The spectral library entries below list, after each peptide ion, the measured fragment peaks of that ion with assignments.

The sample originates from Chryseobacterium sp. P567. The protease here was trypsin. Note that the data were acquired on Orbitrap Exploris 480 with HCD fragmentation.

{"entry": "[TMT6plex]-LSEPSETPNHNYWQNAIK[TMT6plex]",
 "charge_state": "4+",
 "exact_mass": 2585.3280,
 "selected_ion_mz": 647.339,
 "mz_values": [376.276, 489.359, 559.328, 159.092, 718.354, 799.885, 674.440, 560.397, 872.455, 110.071, 973.502, 230.170, 661.333, 725.403, 743.413, 785.888, 1184.599, 892.926, 136.076, 878.927, 791.376, 430.286, 626.267, 202.078, 709.845, 343.254, 709.350, 704.357, 531.334, 790.881, 870.927, 657.414, 785.469, 956.955, 463.205, 158.092, 226.082, 252.110, 844.459, 243.109, 186.087, 777.880, 167.081, 777.385, 892.425, 812.347, 828.396, 955.491, 695.844, 802.497, 187.086, 727.314, 157.133, 427.727, 170.060, 870.417, 349.162, 948.443, 884.416, 132.080, 940.406, 609.241, 298.118, 799.410],
 "intensity_values": [999, 745, 491, 450, 400, 361, 271, 234, 224, 184, 169, 148, 123, 117, 106, 105, 97, 97, 79, 77, 76, 76, 72, 71, 70, 67, 67, 65, 59, 58, 58, 57, 56, 54, 52, 45, 45, 44, 44, 43, 40, 39, 39, 37, 37, 35, 35, 35, 34, 32, 31, 30, 30, 29, 28, 28, 27, 27, 27, 26, 26, 26, 25, 25],
 "ion": ["y1", "y2", "b3", "imm(W)", "b11++", "b12++", "y4", "y3", "b6", "imm(H)", "b7", "cleaved tag", "b10++", "b5-H2O", "b5", "", "b9", "b13++", "imm(Y)", "", "b12-NH3++", "b2", "internal PNHNY", "", "b11-NH3++", "b1", "b11-H2O++", "", "a3", "b12-H2O++", "", "y4-NH3", "y5-NH3", "b14++", "internal PNHN", "internal NA-CO", "", "internal NH", "a6", "internal QN", "internal NA", "", "", "", "", "internal PNHNYW", "", "b7-H2O", "", "y5", "", "", "", "", "", "", "internal PNH", "b14-NH3++", "b13-NH3++", "", "", "", "", ""]}
Certainty: very strong

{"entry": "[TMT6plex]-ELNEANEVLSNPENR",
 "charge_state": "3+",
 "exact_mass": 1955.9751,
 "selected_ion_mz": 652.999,
 "mz_values": [829.415, 715.382, 515.257, 716.328, 786.419, 1029.504, 586.340, 900.461, 928.483, 244.093, 629.300, 289.162, 472.297, 498.231, 226.082, 358.195, 359.213, 175.119, 687.387, 393.713, 1001.510, 1128.574, 1057.527, 349.682, 1171.570, 186.087, 272.135, 612.273, 812.391, 202.077, 1012.479, 258.132, 758.424, 216.098, 201.123, 450.735, 768.407, 315.131, 341.146, 1111.547, 185.056, 699.302, 185.165, 481.203, 293.674, 230.170, 872.466, 370.711, 343.162, 227.103, 454.287, 362.198, 506.744, 183.113, 811.403, 298.103, 199.071, 769.393, 158.092, 506.251, 1083.553, 442.222, 883.436, 714.380],
 "intensity_values": [999, 923, 915, 775, 673, 587, 417, 400, 289, 250, 246, 228, 186, 184, 170, 149, 138, 134, 133, 106, 102, 100, 92, 91, 88, 87, 81, 76, 70, 69, 63, 61, 61, 57, 56, 52, 51, 51, 50, 44, 43, 43, 42, 42, 40, 39, 39, 38, 38, 38, 37, 36, 36, 35, 35, 34, 34, 33, 33, 32, 32, 32, 31, 30],
 "ion": ["y7", "b4", "y4", "y6", "b5", "b7", "b3", "b6", "y8", "internal NE", "y5", "y2", "b2", "y4-NH3", "internal NE-H2O", "", "b1", "y1", "a4", "", "a7", "b8", "y9", "", "y10", "internal AN", "y2-NH3", "y5-NH3", "y7-NH3", "", "b7-NH3", "y4++", "a5", "internal NE-CO", "internal LS", "", "b5-H2O", "internal NEA", "internal NPE", "b8-NH3", "", "y6-NH3", "", "", "", "cleaved tag", "a6", "", "internal NEV", "internal PE", "b2-H2O", "", "", "internal LS-H2O", "y7-H2O", "", "", "b5-NH3", "y1-NH3", "", "", "", "b6-NH3", ""]}
Certainty: very strong

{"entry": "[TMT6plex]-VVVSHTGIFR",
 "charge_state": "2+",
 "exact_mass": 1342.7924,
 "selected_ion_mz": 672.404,
 "mz_values": [1186.673, 230.170, 1015.568, 329.238, 1185.672, 175.119, 428.307, 916.497, 455.271, 301.244, 202.078, 817.429, 446.266, 614.407, 663.891, 527.375, 497.815, 110.071, 1189.679, 1114.636, 663.396, 601.309, 376.275, 511.814, 730.398, 433.258, 650.391, 1169.664, 1168.652, 751.465, 573.312, 305.161, 593.340, 136.076, 559.293, 376.240, 642.384, 1022.617, 488.810, 426.761, 298.139, 909.530, 852.507, 188.159, 492.293, 176.159, 120.080, 417.755, 400.312, 322.188, 559.355, 585.348, 131.854, 576.359, 158.092, 998.546, 169.097, 644.370, 362.239, 175.156, 654.884, 505.318, 723.470, 404.748],
 "intensity_values": [999, 707, 543, 472, 421, 362, 321, 306, 300, 287, 280, 266, 238, 205, 190, 187, 164, 163, 163, 163, 153, 151, 128, 123, 120, 118, 109, 105, 103, 101, 97, 90, 89, 86, 86, 83, 77, 76, 73, 70, 69, 67, 67, 61, 59, 58, 57, 57, 56, 56, 52, 52, 49, 46, 45, 43, 42, 39, 38, 37, 37, 36, 36, 35],
 "ion": ["", "cleaved tag", "y9", "b1", "", "y1", "b2", "y8", "b7++", "a1", "", "y7", "b7-H2O++", "b4", "prec-NH3++", "b3", "", "imm(H)", "", "", "prec-H2O++", "", "", "b8++", "y6", "", "", "", "", "b5", "", "y2-NH3", "y5", "", "", "b5++", "", "b8", "", "b6++", "", "b7", "b6", "", "y4", "", "imm(F)", "b6-H2O++", "a2", "y2", "", "b9++", "", "", "y1-NH3", "y9-NH3", "", "", "", "", "", "", "a5", ""]}
Certainty: very strong